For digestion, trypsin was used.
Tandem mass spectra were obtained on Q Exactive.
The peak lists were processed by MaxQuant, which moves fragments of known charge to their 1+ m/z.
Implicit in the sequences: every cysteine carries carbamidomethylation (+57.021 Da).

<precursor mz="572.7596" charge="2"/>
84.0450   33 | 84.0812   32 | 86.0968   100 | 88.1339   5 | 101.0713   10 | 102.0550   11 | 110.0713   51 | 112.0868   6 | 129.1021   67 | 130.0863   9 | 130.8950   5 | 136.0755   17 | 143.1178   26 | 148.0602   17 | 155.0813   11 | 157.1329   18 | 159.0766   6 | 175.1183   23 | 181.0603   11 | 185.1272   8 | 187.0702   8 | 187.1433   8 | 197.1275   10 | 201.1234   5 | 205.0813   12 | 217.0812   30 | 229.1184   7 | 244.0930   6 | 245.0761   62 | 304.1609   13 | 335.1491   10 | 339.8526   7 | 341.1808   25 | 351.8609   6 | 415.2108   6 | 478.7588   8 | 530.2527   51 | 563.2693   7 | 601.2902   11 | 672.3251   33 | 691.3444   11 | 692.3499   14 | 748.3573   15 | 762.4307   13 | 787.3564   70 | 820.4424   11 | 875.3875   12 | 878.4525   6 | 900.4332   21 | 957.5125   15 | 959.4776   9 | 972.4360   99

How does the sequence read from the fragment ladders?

For the precursor at m/z 572.7596 in charge state 2+, the neutral mass is 1143.505 Da.

The y series goes from the C-terminus, and its starting value is water plus a proton (19.018):
y1 175.1183: +156.1005 = R
y2 304.1609: +129.0426 = E
y4 530.2527: +226.0918 = a gap consistent with E + P
y5 601.2902: +71.0375 = A
y6 672.3251: +71.0349 = A
y7 787.3564: +115.0313 = D
y8 900.4332: +113.0768 = L/I
Gap between the last y ion and the whole peptide (MH+): 244.08 = a gap consistent with D + E, or M(+15.99) + P

Result: [244.08]LDAA[226.0918]ER, incomplete where a mass is shown. Each L may be isoleucine.

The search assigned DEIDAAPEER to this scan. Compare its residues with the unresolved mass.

244.08: DE, 244.070 by calculation
226.0918: PE, 226.095 by calculation
Calculated mass 1143.504 Da; observed 1143.505 Da.

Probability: 99%
Annotation:
- 175.1183: y1
- 304.1609: y2
- 530.2527: y4
- 601.2902: y5
- 672.3251: y6
- 787.3564: y7
- 900.4332: y8
- 245.0761: b2
- 217.0812: a2
- 84.0450: immonium E-H2O
- 86.0968: immonium L/I
- 102.0550: immonium E
- 112.0868: immonium R-NH3